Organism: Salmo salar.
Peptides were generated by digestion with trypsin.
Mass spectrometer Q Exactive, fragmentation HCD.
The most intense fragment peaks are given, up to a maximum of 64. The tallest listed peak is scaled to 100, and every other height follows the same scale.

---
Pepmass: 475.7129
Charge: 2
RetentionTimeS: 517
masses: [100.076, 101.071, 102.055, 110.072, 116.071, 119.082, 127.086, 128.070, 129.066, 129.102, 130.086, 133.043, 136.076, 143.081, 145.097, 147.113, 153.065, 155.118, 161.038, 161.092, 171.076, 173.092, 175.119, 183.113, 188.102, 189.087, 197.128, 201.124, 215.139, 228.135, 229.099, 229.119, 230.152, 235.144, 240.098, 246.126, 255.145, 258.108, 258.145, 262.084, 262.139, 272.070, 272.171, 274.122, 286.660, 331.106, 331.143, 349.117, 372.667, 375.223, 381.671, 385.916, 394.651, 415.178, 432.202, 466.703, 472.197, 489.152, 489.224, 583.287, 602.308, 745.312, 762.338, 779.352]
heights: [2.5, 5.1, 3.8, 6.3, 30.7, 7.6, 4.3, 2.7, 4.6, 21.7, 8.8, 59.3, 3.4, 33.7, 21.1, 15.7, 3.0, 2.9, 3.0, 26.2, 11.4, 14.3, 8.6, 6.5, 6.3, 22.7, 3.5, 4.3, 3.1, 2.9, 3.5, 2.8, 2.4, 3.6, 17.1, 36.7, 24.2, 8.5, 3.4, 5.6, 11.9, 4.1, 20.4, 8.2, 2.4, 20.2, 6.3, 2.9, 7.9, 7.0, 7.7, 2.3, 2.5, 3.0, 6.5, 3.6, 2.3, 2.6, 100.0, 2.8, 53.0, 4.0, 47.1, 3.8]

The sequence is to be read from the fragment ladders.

With m/z 475.7129 and charge 2+, the precursor has a neutral mass of 949.411 Da.

y ladder from the C-terminus, baseline water + proton = 19.018:
y1 175.119: +156.101 = R
y2 272.171: +97.052 = P
y3 432.202: +160.031 = C(+57.02)
y4 489.224: +57.022 = G
y5 602.308: +113.084 = L/I
y6 762.338: +160.030 = C(+57.02)
From the end of the y ladder to the whole peptide (MH+): 188.08 = tentatively G + M, or S + T, order unknown

b series, read from the N-terminus, beginning at a proton (1.007):
b2 189.087: +188.080 = tentatively G + M, or S + T, order unknown
b3 349.117: +160.030 = C(+57.02)

Combined: <188.080>C(cam)LGC(cam)PR. These steps give only the mass of each gap. Leu and Ile weigh the same, so both are written L.

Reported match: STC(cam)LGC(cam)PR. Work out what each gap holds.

188.080 Da is ST, whose residues add up to 188.080.
The peptide's calculated mass is 949.411 Da.

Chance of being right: 0.99
Assignments:
175.119	y1+ +R
272.171	y2+ +P
432.202	y3+ +C(cam)
489.224	y4+ +G
602.308	y5+ +L
762.338	y6+ +C(cam)
381.671	y6++
189.087	b2+ +ST
349.117	b3+ +C(cam)
255.145	y2-NH3+
415.178	y3-NH3+
472.197	y4-NH3+
745.312	y6-NH3+
171.076	b2-H2O+
331.106	b3-H2O+
161.092	a2+
466.703	precursor-H2O++
246.126	C(cam)L-CO internal
262.084	TC(cam) internal
274.122	C(cam)L internal
331.143	C(cam)LG internal
133.043	imm. C(cam)